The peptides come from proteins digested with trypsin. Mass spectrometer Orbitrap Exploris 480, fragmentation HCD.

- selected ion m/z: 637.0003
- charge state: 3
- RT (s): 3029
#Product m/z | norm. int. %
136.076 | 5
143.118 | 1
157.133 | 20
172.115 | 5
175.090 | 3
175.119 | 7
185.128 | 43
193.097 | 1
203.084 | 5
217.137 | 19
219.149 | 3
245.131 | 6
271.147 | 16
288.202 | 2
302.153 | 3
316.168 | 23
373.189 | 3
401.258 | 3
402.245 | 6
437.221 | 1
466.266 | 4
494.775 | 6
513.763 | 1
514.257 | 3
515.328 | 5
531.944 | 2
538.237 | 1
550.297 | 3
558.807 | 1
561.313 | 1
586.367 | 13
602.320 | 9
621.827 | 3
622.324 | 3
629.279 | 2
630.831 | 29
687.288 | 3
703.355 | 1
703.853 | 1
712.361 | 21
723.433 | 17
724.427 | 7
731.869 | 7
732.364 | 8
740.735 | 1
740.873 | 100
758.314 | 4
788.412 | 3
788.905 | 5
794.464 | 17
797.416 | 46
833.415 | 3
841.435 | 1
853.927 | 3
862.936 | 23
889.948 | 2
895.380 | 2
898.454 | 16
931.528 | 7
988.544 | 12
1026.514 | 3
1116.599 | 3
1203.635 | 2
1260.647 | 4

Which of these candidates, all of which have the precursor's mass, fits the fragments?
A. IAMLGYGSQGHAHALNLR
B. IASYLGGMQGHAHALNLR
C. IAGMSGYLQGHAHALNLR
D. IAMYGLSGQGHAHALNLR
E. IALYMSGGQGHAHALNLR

Select A (IAMLGYGSQGHAHALNLR).

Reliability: 99%
Annotation:
* 175.119 = y1 +R
* 288.202 = y2 +L
* 402.245 = y3 +N
* 515.328 = y4 +L
* 586.367 = y5 +A
* 794.464 = y7 +AH
* 931.528 = y8 +H
* 466.266 = y8 2+
* 988.544 = y9 +G
* 494.775 = y9 2+
* 1116.599 = y10 +Q
* 558.807 = y10 2+
* 1203.635 = y11 +S
* 602.320 = y11 2+
* 1260.647 = y12 +G
* 630.831 = y12 2+
* 712.361 = y13 2+ +Y
* 740.873 = y14 2+ +G
* 797.416 = y15 2+ +L
* 531.944 = y15 3+
* 862.936 = y16 2+ +M
* 898.454 = y17 2+ +A
* 185.128 = b2 +IA
* 316.168 = b3 +M
* 550.297 = y10-NH3 2+
* 621.827 = y12-H2O 2+
* 622.324 = y12-NH3 2+
* 703.355 = y13-H2O 2+
* 703.853 = y13-NH3 2+
* 731.869 = y14-H2O 2+
* 732.364 = y14-NH3 2+
* 788.412 = y15-H2O 2+
* 788.905 = y15-NH3 2+
* 853.927 = y16-H2O 2+
* 889.948 = y17-NH3 2+
* 157.133 = a2
* 175.090 = internal AM-CO
* 203.084 = internal AM
* 217.137 = internal ML-CO
* 245.131 = internal ML
* 302.153 = internal MLG
* 373.189 = internal AMLG
* 136.076 = imm(Y)